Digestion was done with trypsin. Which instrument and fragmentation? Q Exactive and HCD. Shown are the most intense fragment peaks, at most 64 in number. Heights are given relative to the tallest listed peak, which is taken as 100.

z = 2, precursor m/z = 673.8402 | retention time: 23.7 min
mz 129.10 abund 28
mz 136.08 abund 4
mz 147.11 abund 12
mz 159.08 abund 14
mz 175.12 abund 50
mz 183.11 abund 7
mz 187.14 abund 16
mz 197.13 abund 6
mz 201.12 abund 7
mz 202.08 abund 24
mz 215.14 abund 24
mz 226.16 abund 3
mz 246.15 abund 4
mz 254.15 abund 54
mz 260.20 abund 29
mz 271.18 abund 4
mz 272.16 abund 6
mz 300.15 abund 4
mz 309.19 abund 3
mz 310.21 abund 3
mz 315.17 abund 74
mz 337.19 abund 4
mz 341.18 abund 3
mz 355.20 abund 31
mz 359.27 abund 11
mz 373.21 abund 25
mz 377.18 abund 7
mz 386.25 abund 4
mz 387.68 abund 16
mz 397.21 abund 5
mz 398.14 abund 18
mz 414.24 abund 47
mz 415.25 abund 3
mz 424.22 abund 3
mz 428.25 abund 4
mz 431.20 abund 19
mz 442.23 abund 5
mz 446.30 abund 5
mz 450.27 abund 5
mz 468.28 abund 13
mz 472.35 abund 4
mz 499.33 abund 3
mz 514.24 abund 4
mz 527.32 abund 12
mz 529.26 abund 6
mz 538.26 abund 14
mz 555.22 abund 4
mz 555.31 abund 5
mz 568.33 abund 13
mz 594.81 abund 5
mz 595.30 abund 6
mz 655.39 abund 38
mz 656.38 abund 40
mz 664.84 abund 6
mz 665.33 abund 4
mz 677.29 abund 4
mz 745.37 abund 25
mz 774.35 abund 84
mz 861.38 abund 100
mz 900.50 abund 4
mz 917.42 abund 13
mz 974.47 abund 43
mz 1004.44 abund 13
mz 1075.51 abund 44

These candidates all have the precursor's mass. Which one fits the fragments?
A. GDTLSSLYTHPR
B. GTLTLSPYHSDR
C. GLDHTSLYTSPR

B. Tally of matched b and y ions: 3 for A, 15 for B and 3 for C.

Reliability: very strong, 99%
Peaks accounted for:
* 136.08 = Imm-Y
* 159.08 = b2
* 175.12 = y1
* 183.11 = int(LS-H2O)
* 187.14 = int(TL-CO)
* 197.13 = int(TL-H2O)
* 201.12 = int(LS)
* 215.14 = int(TL)
* 254.15 = b3-H2O
* 272.16 = b3
* 355.20 = b4-H2O
* 373.21 = b4
* 377.18 = y3
* 387.68 = y6 2+
* 431.20 = y7 2+
* 468.28 = b5-H2O
* 514.24 = y4
* 529.26 = y9-H2O 2+
* 538.26 = y9 2+
* 555.31 = b6-H2O
* 594.81 = y10 2+
* 595.30 = y10 2+ iso1
* 664.84 = p-H2O 2+
* 665.33 = p-NH3 2+
* 677.29 = y5
* 774.35 = y6
* 861.38 = y7
* 974.47 = y8
* 1075.51 = y9